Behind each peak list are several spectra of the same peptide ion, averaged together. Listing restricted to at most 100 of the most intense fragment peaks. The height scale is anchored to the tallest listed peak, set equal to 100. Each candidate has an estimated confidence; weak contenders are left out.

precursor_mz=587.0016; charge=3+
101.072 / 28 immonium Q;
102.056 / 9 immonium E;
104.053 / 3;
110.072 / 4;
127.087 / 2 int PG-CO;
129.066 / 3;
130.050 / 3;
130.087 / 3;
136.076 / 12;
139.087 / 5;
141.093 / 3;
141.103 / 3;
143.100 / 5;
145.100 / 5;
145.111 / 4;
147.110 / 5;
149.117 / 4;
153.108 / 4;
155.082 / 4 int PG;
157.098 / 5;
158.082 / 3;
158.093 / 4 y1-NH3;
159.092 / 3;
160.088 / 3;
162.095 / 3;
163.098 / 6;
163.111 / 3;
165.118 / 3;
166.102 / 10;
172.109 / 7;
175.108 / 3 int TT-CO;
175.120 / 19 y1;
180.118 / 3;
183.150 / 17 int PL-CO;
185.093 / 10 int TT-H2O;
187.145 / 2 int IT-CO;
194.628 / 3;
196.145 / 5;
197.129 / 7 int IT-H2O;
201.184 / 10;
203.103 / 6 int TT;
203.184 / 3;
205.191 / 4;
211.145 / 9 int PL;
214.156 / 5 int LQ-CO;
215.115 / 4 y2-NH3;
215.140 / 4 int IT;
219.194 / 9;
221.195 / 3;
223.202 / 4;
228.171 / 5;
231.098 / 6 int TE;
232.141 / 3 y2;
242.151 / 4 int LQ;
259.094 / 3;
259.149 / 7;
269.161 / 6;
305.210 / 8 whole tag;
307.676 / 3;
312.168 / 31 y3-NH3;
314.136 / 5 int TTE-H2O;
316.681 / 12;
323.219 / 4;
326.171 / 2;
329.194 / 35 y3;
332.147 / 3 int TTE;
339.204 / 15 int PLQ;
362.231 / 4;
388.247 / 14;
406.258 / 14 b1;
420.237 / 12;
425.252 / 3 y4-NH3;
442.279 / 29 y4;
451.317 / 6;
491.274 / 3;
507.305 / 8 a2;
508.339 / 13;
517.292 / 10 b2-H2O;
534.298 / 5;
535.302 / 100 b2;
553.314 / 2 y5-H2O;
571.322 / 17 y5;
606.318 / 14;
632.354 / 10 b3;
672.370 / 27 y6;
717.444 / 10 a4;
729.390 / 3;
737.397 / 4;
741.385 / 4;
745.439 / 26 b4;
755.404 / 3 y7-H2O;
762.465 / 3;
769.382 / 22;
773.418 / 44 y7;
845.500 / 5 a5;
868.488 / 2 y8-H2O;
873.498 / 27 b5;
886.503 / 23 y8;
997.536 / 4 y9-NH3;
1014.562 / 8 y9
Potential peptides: {"[iTRAQ8plex]-TEPLQITTELPGR": "very high"}
Molecular formula: C70[13C]7H131N20[15N]O25
Theoretical neutral mass: 1757.9830 Da
Matched intensity: 67%
Bond coverage: 12 of 12
Taxon: Escherichia coli
Order not fixed by the main ion series: none

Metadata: Species: Escherichia coli. The peptide ions were fragmented by HCD.